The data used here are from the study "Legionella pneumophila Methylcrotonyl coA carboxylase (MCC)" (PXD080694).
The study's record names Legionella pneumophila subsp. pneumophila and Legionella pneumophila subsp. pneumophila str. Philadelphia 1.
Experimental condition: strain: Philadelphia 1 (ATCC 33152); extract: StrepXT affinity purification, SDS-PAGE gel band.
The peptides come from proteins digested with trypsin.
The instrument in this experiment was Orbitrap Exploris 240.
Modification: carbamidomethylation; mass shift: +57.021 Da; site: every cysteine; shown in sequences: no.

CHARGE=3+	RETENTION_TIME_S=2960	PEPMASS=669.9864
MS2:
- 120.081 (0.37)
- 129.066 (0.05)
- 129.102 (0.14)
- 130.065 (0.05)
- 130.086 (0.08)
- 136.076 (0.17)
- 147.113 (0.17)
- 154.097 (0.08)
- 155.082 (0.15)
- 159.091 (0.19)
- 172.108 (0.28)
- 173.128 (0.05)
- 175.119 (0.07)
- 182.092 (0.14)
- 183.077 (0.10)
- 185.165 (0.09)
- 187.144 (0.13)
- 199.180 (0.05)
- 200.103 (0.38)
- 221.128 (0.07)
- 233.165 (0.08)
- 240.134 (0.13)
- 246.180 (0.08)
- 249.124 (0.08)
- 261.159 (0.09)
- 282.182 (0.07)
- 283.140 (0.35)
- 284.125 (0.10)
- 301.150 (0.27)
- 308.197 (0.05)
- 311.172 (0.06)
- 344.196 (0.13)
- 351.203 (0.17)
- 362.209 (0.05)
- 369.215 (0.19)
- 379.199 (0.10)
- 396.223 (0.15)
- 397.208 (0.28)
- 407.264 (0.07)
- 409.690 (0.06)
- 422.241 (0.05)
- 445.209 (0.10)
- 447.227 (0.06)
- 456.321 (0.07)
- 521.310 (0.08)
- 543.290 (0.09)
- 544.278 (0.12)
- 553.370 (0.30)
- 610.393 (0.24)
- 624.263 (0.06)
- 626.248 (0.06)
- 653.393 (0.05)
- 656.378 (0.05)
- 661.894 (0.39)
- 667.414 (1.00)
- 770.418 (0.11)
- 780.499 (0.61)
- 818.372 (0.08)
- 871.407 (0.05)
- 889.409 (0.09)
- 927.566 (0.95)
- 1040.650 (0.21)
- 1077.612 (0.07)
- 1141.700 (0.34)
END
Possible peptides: no confident match
Measured neutral mass: 2006.937 Da